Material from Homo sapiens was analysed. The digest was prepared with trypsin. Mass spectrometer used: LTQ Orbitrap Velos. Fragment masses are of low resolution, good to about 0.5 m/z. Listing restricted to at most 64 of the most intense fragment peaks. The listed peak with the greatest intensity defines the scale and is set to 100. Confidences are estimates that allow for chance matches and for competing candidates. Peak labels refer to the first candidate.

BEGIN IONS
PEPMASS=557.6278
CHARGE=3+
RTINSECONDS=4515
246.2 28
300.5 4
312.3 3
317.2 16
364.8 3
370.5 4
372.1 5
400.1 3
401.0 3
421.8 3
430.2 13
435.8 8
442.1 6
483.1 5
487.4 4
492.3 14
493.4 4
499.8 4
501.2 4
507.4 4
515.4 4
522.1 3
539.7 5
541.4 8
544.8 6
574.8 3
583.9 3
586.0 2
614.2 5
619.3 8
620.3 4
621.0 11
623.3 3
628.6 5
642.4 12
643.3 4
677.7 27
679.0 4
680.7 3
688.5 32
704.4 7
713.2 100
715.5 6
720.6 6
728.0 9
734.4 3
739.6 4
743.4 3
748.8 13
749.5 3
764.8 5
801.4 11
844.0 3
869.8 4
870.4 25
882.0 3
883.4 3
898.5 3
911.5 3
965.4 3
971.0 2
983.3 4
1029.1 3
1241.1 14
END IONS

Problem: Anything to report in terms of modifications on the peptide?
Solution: The answer is no.

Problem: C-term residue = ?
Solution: R = arginine.

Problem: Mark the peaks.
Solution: 246.2 (y2), 317.2 (y3), 364.8 (b8^2+), 372.1 (b5), 400.1 (b9^2+), 430.2 (y4), 435.8 (b10^2+), 492.3 (b11^2+), 501.2 (b6), 586.0 (y11^2+), 614.2 (b7), 621.0 (b13^2+), 677.7 (b14^2+), 688.5 (y6), 713.2 (b15^2+), 748.8 (b16^2+), 764.8 (y15^2+), 801.4 (y7), 870.4 (b10), 983.3 (b11)

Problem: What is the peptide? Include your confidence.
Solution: AAASAELNAALEELAAR (confidence 99%)

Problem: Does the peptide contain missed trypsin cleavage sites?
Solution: None present.

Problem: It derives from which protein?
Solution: F-box/LRR-repeat protein 8 (FBXL8, Q96CD0), residues 310 to 326.

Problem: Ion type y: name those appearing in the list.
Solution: y2, y3, y4, y6, y7, y11 and y15.

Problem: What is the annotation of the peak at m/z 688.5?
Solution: At m/z 688.5 the ion is y6, which denotes the last 6 residues (EELAAR), charge 1+.